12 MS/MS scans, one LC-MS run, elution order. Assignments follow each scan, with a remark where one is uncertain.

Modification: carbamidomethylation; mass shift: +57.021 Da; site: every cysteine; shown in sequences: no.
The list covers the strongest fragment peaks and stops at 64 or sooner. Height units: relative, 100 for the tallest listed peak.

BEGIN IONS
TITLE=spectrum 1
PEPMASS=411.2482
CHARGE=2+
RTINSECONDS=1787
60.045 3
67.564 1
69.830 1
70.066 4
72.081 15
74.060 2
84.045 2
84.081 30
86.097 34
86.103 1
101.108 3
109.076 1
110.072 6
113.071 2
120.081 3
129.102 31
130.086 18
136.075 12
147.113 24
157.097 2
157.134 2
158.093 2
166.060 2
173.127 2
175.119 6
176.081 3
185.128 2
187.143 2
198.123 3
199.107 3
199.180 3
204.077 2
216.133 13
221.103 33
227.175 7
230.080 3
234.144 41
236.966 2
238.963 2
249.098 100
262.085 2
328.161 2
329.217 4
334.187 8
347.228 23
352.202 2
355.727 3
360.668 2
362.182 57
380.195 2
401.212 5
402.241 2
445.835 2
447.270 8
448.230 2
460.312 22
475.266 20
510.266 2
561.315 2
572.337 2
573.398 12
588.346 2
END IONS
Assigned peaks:
- b2, 249.098
- b3, 362.182
- y2, 234.144
- imm. L/I, 86.097
- a2, 221.103
- y1-18, 129.102
- imm. K-17, 84.081
- y1, 147.113
- y3, 347.228
- y4, 460.312
- b4, 475.266
- y1-17, 130.086
- y2-18, 216.133
- y5, 573.398
- a3, 334.187
- a4, 447.270
- internal-IL, 227.175
- imm. H, 110.072
- y3-18, 329.217
- imm. S, 60.045
- imm. K, 101.108
- internal-IL-28, 199.180
- y6^2, 355.727
- a1, 84.045
- precursor-18^2, 402.241
- b5, 588.346
Ranked matches:
- (pyro)-EHILLSK (0.90)
Elemental formula: C38H64N10O10 | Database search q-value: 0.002 | Protein: Elongation factor Tu (tuf, A0ABN3ZL50)

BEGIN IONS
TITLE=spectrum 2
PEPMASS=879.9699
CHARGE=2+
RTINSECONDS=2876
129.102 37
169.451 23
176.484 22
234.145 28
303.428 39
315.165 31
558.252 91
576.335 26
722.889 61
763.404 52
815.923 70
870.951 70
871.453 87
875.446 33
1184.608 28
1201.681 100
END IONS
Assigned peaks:
- y11, 1201.681
- b5, 558.252
- precursor-17^2, 871.453
- y15^2, 815.923
- y13^2, 722.889
- b14^2, 763.404
- y1-18, 129.102
- b3, 315.165
- y2, 234.145
- y5, 576.335
Ranked matches:
- KADQN(deam)GGIRLETQLSK (0.90)
Elemental formula: C73H127N23O27 | Protein: Acyl-CoA dehydrogenase (BATR1942_02810, A0ABM5LUK9)

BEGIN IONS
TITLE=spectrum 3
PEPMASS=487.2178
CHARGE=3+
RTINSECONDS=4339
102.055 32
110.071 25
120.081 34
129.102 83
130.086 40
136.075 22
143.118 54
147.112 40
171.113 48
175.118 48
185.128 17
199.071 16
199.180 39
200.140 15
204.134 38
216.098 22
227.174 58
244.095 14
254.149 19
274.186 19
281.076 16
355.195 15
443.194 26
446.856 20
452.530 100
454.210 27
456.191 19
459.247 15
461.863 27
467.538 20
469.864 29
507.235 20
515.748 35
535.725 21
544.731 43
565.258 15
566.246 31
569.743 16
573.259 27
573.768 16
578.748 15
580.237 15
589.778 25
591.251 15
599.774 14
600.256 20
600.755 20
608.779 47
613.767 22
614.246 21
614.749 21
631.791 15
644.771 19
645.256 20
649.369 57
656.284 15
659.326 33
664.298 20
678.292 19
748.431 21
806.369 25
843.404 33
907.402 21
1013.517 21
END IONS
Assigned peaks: no assignments
Ranked matches: no confident match

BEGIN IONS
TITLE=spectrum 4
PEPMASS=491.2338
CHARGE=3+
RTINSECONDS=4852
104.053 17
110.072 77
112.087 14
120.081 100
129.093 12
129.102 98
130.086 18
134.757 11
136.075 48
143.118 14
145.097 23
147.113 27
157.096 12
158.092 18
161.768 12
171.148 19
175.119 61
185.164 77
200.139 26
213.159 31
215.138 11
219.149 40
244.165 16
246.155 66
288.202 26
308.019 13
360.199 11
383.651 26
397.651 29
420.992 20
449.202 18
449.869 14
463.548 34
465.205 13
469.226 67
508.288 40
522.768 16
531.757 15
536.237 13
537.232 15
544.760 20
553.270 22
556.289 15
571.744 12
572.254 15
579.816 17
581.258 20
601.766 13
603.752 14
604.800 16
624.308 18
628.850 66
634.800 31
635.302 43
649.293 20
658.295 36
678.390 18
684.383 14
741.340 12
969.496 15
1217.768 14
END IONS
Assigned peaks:
- a2, 129.102
- y1, 175.119
- imm. Y, 136.075
- y4, 508.288
- y12^2, 658.295
- b6-17, 553.270
- y12-18^2, 649.293
- y1-17, 158.092
- y6, 678.390
- y10^2, 537.232
- imm. R-17, 112.087
- y11^2, 601.766
- b2, 157.096
Ranked matches:
- GVLENGGEAVGLYR with a calcium ion in place of two protons (+37.947 Da); the site is not settled (0.40)
- none of these (0.60)

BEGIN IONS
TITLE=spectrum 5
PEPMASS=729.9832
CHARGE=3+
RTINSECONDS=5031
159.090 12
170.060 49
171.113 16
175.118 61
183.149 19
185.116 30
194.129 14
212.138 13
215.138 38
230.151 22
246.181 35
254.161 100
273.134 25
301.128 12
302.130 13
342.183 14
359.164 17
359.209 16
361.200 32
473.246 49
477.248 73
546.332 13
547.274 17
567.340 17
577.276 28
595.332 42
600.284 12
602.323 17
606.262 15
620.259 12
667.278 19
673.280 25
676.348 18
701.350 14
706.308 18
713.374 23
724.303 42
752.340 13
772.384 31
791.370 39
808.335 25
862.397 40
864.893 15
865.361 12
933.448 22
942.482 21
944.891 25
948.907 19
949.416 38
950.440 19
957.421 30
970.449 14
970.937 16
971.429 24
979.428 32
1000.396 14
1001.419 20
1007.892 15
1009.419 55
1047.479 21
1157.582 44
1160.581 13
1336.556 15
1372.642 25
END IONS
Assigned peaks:
- y1, 175.118
- y17^2, 1009.419
- precursor-17^3, 724.303
- y7, 862.397
- y17^3, 673.280
- y14^2, 808.335
- y16^2, 944.891
- y5, 602.323
- b2, 171.113
- y15^2, 864.893
- y17-18^2, 1000.396
Ranked matches:
- AVECIIQGSNESMEQGLER plus a calcium ion in place of two protons (+37.947 Da), site not determined (0.40)
- none of these (0.60)

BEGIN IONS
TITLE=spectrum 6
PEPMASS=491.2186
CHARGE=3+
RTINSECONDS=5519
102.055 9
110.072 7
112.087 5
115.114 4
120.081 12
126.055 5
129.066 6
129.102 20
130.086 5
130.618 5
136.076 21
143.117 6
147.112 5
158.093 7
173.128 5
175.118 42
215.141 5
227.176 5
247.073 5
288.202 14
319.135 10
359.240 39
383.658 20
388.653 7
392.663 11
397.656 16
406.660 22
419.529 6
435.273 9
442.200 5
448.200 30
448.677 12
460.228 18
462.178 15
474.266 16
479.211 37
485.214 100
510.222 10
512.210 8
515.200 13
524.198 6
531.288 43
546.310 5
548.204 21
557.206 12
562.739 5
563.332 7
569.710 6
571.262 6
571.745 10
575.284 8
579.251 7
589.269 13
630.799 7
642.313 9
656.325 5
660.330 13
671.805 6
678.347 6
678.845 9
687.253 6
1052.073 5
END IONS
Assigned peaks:
- precursor-18^3, 485.214
- y5, 531.288
- y1, 175.118
- y3, 359.240
- y12^3, 448.200
- y4, 474.266
- y2, 288.202
- y6, 660.330
- y9^2, 515.200
- y10^2, 571.745
- y6-18, 642.313
- a1, 102.055
- y1-17, 158.093
- y12^2, 671.805
- y10-18^2, 562.739
- imm. R-17, 112.087
- internal-LI, 227.176
Ranked matches:
- ESLIAMEEGDALR plus a calcium ion in place of two protons (+37.947 Da), site not determined (0.90)
Protein: FAD dependent acyl-CoA dehydrogenase (BATR1942_14330, A0ABN3ZFG1)

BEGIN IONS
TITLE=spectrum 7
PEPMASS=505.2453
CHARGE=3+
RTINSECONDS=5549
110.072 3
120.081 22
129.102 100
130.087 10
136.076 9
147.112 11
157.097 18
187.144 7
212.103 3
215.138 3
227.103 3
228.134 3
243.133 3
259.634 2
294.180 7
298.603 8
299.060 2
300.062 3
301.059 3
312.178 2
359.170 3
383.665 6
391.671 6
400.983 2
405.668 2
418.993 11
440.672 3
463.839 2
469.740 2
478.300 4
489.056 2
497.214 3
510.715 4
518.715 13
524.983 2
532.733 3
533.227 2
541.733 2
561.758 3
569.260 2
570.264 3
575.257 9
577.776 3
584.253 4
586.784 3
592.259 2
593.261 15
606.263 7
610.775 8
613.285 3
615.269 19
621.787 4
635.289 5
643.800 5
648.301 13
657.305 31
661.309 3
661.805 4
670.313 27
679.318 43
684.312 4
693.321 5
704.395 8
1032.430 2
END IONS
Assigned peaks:
- a2, 129.102
- y12^2, 679.318
- y12-18^2, 670.313
- imm. F, 120.081
- b2, 157.097
- y1, 147.112
- y1-17, 130.087
- y6, 704.395
- y2, 294.180
- internal-LT-28, 187.144
- y11-17^2, 635.289
- y11^2, 643.800
- y4, 478.300
- y10-18^2, 577.776
- internal-PE, 227.103
- b3, 228.134
- y10^2, 586.784
- internal-EL, 243.133
- internal-LT, 215.138
Ranked matches:
- GVANSELTPELAFK plus a calcium ion in place of two protons (+37.947 Da), site not determined (0.90)
Protein: Phosphoglucosamine mutase (glmM, A0ABN3ZIP0)

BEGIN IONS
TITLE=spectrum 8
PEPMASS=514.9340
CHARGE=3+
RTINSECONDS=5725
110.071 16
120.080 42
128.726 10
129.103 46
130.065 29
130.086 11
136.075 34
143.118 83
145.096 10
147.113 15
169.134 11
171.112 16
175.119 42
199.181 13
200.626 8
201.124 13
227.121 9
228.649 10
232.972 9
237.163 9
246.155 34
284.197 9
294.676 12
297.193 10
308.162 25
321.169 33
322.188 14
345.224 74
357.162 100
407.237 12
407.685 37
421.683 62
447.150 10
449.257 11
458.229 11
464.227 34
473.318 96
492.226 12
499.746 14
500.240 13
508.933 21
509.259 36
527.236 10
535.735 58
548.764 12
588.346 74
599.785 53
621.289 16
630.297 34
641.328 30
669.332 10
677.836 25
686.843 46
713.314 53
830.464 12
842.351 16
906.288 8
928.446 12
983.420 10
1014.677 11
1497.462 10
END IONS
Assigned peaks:
- y4, 473.318
- a2, 143.118
- y3, 345.224
- y5, 588.346
- b6, 713.314
- b10^2, 599.785
- y11^2, 686.843
- y1, 175.119
- precursor-17^3, 509.259
- y10^2, 630.297
- y2, 246.155
- imm. Y, 136.075
- y11-18^2, 677.836
- precursor-18^3, 508.933
- y10-18^2, 621.289
- b2, 171.112
- b7, 842.351
- y8^2, 492.226
- y9^2, 548.764
- y5^2, 294.676
- y7, 830.464
- y11^3, 458.229
- y4-17^2, 228.649
- y4^2, 237.163
- b3, 284.197
Ranked matches:
- GIIYIDEIDKVAR with a calcium ion in place of two protons (+37.947 Da) (unlocalised) (0.90)
Protein: ATP-dependent Clp protease ATP-binding subunit ClpX (clpX, A0ABM5LZN5)

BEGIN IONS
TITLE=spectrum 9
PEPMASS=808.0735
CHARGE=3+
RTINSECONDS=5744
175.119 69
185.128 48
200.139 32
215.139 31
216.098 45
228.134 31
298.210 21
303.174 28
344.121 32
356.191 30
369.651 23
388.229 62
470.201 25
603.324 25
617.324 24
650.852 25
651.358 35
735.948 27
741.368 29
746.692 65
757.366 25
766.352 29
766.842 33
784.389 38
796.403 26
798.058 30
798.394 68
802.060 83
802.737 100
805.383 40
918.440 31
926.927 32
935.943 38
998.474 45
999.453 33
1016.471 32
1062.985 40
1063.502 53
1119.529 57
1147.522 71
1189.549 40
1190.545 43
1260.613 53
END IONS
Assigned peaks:
- precursor-18^3, 802.060
- y1, 175.119
- y21^3, 746.692
- y3, 388.229
- y21^2, 1119.529
- b2, 185.128
- y19^2, 998.474
- y12 iso1, 1190.545
- y12, 1189.549
- y20^2, 1062.985
- y22^3, 784.389
- b11^2, 617.324
- b3, 298.210
Ranked matches:
- ALLEEEKVAIVPGSGFGSPDNVR and a potassium ion in place of a proton (+37.956 Da), position not fixed by the fragments (0.40)
- none of these (0.60)

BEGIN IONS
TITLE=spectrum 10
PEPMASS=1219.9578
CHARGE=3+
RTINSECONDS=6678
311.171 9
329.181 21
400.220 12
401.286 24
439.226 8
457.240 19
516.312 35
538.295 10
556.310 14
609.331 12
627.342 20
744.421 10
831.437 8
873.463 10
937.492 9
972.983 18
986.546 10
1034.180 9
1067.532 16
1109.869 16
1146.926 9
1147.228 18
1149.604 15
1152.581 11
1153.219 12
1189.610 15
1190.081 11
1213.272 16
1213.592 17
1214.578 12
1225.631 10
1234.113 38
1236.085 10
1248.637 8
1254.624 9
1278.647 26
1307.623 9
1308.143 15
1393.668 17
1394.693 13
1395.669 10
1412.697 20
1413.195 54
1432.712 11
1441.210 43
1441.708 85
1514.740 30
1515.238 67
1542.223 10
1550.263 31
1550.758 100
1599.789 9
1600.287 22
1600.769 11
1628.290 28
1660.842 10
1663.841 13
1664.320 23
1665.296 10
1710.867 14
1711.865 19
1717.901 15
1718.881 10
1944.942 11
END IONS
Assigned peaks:
- y27^2 iso1, 1550.758
- y25^2 iso1, 1441.708
- y26^2 iso1, 1515.238
- y24^2 iso1, 1413.195
- y25^2, 1441.210
- y21^2, 1234.113
- y4, 516.312
- y27^2, 1550.263
- y26^2, 1514.740
- y29^2, 1628.290
- y10, 1278.647
- y3, 401.286
- y28^2 iso1, 1600.287
- b3, 329.181
- y24^2, 1412.697
- b7, 627.342
- b5, 457.240
- b17 iso1, 1711.865
- y16^2, 972.983
- y11, 1393.668
- b21^2, 1067.532
- precursor-17^3, 1213.272
- y9, 1149.604
- b6, 556.310
- b17, 1710.867
- y30^2, 1663.841
- b4, 400.220
- b7-18, 609.331
- y25-17^2, 1432.712
- y16, 1944.942
- y31-18^2, 1718.881
- y6, 744.421
- y7, 873.463
- b6-18, 538.295
- y8, 986.546
- y28^2, 1599.789
- y22^2, 1307.623
- b3-18, 311.171
- b9, 831.437
- b5-18, 439.226
Ranked matches:
- SLQAGVAFGPLFPGRPDSAHQKDEYIEIDDLLR picked at isotope +3 (0.99)
Elemental formula: C164H252N44O51 | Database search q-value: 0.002 | Protein: Dipeptidase PepV (BATR1942_12795, A0ABN3ZEQ4)

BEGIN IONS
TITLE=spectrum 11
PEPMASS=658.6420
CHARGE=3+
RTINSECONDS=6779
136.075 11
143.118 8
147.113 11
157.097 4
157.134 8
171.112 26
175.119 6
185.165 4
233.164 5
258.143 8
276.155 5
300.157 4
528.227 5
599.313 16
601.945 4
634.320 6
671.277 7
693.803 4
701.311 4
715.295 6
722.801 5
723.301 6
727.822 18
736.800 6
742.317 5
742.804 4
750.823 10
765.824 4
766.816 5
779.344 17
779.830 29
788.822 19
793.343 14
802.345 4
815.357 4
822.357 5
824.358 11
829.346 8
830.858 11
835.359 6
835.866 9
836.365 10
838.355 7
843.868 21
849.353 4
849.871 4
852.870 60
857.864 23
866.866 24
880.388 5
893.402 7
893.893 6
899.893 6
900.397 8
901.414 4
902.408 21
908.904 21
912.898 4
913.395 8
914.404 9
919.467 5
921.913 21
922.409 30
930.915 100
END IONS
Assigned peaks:
- y17^2, 930.915
- y15^2, 852.870
- y17-17^2, 922.409
- b2, 171.112
- y16^2, 902.408
- y17-18^2, 921.913
- y15-18^2, 843.868
- y14^2, 824.358
- y1, 147.113
- y13^2, 750.823
- a2, 143.118
- y2-18, 258.143
- y16-18^2, 893.402
- y16-17^2, 893.893
- y5, 634.320
- y13-17^2, 742.317
- y7, 919.467
- y2, 276.155
- y12^2, 693.803
- internal-GV, 157.097
- y14-18^2, 815.357
Ranked matches:
- IGVGFNAATGEWVNMIEK and a calcium ion in place of two protons (+37.947 Da), position not fixed by the fragments (0.90)
Protein: Chaperonin GroEL (groEL, A0ABM5LTA9)

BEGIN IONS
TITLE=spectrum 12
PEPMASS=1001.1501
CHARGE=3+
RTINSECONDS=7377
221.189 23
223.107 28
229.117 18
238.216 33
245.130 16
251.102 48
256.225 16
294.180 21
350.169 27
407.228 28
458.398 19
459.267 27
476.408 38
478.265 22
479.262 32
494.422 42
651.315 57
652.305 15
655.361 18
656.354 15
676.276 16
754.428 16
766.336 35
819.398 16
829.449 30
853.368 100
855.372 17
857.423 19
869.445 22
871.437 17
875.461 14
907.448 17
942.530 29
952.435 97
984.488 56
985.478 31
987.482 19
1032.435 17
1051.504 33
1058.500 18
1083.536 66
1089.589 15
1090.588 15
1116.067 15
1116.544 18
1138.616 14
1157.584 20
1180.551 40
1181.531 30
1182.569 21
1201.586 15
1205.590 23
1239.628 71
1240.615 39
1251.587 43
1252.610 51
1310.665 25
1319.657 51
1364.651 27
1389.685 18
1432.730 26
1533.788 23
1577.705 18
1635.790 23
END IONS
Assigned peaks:
- y11, 1239.628
- y9, 1083.536
- y8, 984.488
- y12, 1310.665
- y7, 869.445
- y5, 655.361
- b14, 1577.705
- b9, 1032.435
- b6, 676.276
- y6, 754.428
- b2, 245.130
Ranked matches:
- IMDGQMLNELSSEELAGVVDDVYVFAR picked at isotope +1 (0.90)
Elemental formula: C130H206N32O45S2 | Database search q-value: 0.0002 | Protein: P-type calcium transport ATPase (BATR1942_05620, A0ABN3ZBE9)

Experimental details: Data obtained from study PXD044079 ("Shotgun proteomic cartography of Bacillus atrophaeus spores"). The sample was sourced from Bacillus atrophaeus ATCC 9372. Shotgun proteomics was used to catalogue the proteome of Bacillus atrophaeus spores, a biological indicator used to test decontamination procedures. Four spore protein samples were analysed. The sample: strain: ATCC 9372; material: spores; extract: SDS-PAGE single band, trypsin digest. The proteins underwent trypsin digestion. The experiment used Q Exactive HF as its mass spectrometer.